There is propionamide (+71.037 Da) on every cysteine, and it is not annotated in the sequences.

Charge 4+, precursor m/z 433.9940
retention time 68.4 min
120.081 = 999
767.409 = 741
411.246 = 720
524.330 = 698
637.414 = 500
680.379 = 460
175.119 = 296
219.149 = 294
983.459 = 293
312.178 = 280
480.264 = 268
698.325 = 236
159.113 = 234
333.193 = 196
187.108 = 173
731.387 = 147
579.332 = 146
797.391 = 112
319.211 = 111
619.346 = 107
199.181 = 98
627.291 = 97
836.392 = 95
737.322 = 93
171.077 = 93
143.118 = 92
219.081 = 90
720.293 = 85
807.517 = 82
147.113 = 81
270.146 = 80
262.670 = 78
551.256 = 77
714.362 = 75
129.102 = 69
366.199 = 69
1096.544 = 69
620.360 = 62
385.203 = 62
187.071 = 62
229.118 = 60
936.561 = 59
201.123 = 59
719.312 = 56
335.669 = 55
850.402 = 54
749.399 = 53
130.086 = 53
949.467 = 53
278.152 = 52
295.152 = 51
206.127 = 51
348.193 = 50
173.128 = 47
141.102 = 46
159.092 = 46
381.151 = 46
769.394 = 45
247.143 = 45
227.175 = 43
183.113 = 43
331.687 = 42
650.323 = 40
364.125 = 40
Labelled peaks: 175.12 y1, 312.18 y2, 411.25 y3, 206.13 y3^2+, 524.33 y4, 262.67 y4^2+, 637.41 y5, 319.21 y5^2+, 807.52 y7, 936.56 y8, 247.14 b2, 627.29 b5, 698.33 b6, 797.39 b7, 983.46 b9, 1096.54 b10, 295.15 y2-NH3, 219.15 a2, 769.39 a7, 187.07 internal DA, 199.18 internal IL-CO, 201.12 internal VE-CO, 227.18 internal IL, 229.12 internal VE, 381.15 internal QHD, 120.08 imm. F
Ranked matches:
- FVQHDAVEGILIVHR	0.99
Modifications: none | Error: +2.8 ppm | Explained intensity: 56% | Bond coverage: 11 of 14 | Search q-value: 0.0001 | Protein: SHC SH2 domain-binding protein 1 (SHCBP1, Q8NEM2) | Organism: Homo sapiens | Neutral mass: 1731.947 Da

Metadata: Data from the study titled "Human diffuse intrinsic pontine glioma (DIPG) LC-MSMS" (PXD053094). This one is from Homo sapiens. Conditions of this sample: material: anti-Flag immunoprecipitate from whole-cell lysate; extract: Flag affinity pull-down, SDS-PAGE gel bands. Digest: trypsin. Acquisition: HCD on Q Exactive HF.